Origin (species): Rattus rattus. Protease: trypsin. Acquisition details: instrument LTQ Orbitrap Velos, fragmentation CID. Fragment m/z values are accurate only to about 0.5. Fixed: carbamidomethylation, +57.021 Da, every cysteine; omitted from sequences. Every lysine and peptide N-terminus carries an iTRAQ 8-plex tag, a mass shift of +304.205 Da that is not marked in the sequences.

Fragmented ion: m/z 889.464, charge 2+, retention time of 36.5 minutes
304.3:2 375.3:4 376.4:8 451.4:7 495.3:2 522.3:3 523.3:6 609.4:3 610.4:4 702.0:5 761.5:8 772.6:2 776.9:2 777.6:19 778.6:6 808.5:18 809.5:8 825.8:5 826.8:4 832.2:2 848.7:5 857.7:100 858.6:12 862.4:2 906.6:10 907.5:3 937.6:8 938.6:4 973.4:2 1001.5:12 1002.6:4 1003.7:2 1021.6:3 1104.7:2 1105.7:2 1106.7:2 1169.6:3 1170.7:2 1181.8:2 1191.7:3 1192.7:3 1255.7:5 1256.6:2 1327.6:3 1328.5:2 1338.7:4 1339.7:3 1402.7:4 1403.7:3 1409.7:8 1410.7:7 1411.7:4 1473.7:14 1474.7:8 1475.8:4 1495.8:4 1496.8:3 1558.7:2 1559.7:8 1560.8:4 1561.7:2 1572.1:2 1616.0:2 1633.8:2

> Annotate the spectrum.
451.4: y1; 522.3: y2; 609.4: y3; 777.6: y5; 906.6: y6; 1021.6: y7; 1255.7: y9; 1402.7: y10; 702.0: y10 2+; 376.4: b1; 523.3: b2; 610.4: b3; 1001.5: b6; 1169.6: b8; 1256.6: b9; 1327.6: b10; 495.3: a2; 778.6: y5 iso1; 907.5: y6 iso1; 1002.6: b6 iso1; 1170.7: b8 iso1; 1328.5: b10 iso1; 1403.7: y10 iso1

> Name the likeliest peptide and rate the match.
* AFSM(ox)DEPASAK (99%)

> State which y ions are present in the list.
y1, y2, y3, y5, y6, y7, y9 and y10.